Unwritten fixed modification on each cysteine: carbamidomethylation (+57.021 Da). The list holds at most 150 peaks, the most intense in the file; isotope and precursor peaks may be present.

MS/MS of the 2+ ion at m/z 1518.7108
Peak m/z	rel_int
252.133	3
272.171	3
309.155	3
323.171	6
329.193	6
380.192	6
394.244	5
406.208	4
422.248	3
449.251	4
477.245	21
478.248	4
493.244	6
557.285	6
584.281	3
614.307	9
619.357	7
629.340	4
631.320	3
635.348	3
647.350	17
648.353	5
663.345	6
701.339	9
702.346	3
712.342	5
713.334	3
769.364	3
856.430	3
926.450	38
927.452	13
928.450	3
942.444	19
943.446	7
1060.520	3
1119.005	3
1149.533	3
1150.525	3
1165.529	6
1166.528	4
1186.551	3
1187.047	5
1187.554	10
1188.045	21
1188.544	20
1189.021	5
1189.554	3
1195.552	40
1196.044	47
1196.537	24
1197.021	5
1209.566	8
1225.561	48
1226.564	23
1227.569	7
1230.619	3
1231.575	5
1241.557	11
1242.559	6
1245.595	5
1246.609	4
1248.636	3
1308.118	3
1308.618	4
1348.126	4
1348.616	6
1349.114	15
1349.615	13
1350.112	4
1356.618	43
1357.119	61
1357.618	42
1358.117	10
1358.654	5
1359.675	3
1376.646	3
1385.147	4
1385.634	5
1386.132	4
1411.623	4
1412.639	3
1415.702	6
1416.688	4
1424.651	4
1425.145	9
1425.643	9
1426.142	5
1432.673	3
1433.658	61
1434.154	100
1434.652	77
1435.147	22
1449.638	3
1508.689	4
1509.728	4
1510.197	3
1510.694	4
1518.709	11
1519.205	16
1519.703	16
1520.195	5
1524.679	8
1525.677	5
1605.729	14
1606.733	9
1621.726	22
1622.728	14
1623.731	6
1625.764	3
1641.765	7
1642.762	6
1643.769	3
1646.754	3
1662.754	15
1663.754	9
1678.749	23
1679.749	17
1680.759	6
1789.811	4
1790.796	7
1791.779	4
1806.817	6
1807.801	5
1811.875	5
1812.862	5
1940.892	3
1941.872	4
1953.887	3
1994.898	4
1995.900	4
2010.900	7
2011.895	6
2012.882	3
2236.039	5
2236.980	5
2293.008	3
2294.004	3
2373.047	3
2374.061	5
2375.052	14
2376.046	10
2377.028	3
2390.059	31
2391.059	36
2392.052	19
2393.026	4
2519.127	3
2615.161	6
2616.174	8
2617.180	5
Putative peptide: GLPGPPGAPGPQGFQGPP[Oxidation]GEP[Oxidation]GEPGASGPMGPR 0.65; or GLPGPPGAPGPQGFQGPP[Oxidation]GEPGEP[Oxidation]GASGPMGPR 0.05
The site of the modification is ambiguous.
Annotation (best match):
* 272.171 = y2
* 329.193 = y3
* 557.285 = y5
* 614.307 = y6
* 701.339 = y7
* 926.450 = y10
* 1225.561 = y13
* 1411.623 = y15
* 1524.679 = y16
* 1621.726 = y17
* 1678.749 = y18
* 1806.817 = y19
* 1953.887 = y20
* 2010.900 = y21
* 2236.039 = y23
* 2293.008 = y24
* 2390.059 = y25
* 1195.552 = y25 2+
* 2615.161 = y28
* 1308.118 = y28 2+
* 1356.618 = y29 2+
* 1385.147 = y30 2+
* 1433.658 = y31 2+
* 422.248 = b5
* 647.350 = b8
* 1230.619 = b14
* 1415.702 = b16
* 1811.875 = b20
* 1789.811 = y19-NH3
* 2373.047 = y25-NH3
* 1186.551 = y25-H2O 2+
* 1187.047 = y25-NH3 2+
* 1348.126 = y29-NH3 2+
* 1376.646 = y30-NH3 2+
* 1424.651 = y31-H2O 2+
* 1425.145 = y31-NH3 2+
* 629.340 = b8-H2O
* 394.244 = a5
* 619.357 = a8
* 1509.728 = prec-H2O 2+
* 1510.197 = prec-NH3 2+
* 1518.709 = prec 2+
* 252.133 = PGP internal
* 309.155 = GPPG internal
* 323.171 = PPGA internal
* 380.192 = PGPQ internal
* 406.208 = PGPPG internal
* 477.245 = PGPPGA internal
* 584.281 = PGPQGF internal
* 478.248 = PGPPGA internal 13C
* 648.353 = b8 13C
* 702.346 = y7 13C
* 927.452 = y10 13C
* 928.450 = y10 13C2
* 1187.554 = y25-NH3 2+ 13C
* 1196.044 = y25 2+ 13C
* 1196.537 = y25 2+ 13C2
* 1226.564 = y13 13C
* 1227.569 = y13 13C2
* 1308.618 = y28 2+ 13C
* 1357.119 = y29 2+ 13C
* 1357.618 = y29 2+ 13C2
* 1358.117 = y29 2+ 13C3
* 1425.643 = y31-NH3 2+ 13C
* 1426.142 = y31-NH3 2+ 13C2
* 1434.154 = y31 2+ 13C
* 1434.652 = y31 2+ 13C2
* 1435.147 = y31 2+ 13C3
* 1510.694 = prec-NH3 2+ 13C
* 1519.205 = prec 2+ 13C
* 1519.703 = prec 2+ 13C2
* 1520.195 = prec 2+ 13C3
* 1525.677 = y16 13C
* 1622.728 = y17 13C
* 1623.731 = y17 13C2
* 1679.749 = y18 13C
* 1680.759 = y18 13C2
* 2011.895 = y21 13C
* 2012.882 = y21 13C2
* 2294.004 = y24 13C
* 2374.061 = y25-NH3 13C
* 2375.052 = y25-NH3 13C2
* 2376.046 = y25-NH3 13C3
* 2391.059 = y25 13C
* 2392.052 = y25 13C2
* 2616.174 = y28 13C
* 2617.180 = y28 13C2

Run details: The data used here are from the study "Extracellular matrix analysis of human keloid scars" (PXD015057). Organism: Homo sapiens. Experimental condition: material: dermis (de-epithelialized skin); extract: 4 M guanidine hydrochloride (integral ECM fraction). The enzyme used for digestion was trypsin. Data acquired on Q Exactive.